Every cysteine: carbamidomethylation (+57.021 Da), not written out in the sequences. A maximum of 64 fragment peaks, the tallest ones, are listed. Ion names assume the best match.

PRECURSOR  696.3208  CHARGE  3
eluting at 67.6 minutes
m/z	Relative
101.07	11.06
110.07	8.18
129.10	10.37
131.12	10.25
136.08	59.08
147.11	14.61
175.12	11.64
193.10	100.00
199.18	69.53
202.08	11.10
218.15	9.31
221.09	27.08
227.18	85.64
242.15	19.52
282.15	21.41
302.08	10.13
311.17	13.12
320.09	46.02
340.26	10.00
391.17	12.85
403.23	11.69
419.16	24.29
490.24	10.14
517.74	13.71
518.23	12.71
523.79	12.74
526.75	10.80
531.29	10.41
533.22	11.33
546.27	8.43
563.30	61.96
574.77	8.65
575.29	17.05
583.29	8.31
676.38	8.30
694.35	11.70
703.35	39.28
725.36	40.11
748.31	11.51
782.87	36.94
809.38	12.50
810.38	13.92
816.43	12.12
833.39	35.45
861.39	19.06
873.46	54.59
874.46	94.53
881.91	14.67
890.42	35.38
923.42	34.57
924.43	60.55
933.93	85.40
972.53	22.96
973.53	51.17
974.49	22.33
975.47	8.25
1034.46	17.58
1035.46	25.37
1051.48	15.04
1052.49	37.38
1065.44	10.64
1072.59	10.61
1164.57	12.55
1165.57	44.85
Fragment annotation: [(175.12, "y1 +R"), (563.30, "y5"), (282.15, "y5^2"), (676.38, "y6 +I"), (523.79, "y9^2 +RDV"), (725.36, "y13^2"), (782.87, "y14^2 +D"), (833.39, "y15^2 +T"), (890.42, "y16^2 +N"), (933.93, "y17^2 +S"), (221.09, "b2 +GY"), (546.27, "y5-NH3"), (873.46, "y8-NH3"), (881.91, "y16-NH3^2"), (193.10, "a2"), (136.08, "imm(Y)")]
Peptide candidates:
- GYSNTDSNSDRDVIPGSFR: 0.99
Calculated mass: 2085.9352 Da
Error: +2.6 ppm
Intensity explained: 36%
Backbone bonds with an ion: 9 of 18
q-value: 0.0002
Observed mass: 2085.941 Da

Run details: The proteins underwent trypsin digestion. MS/MS fragmentation: HCD.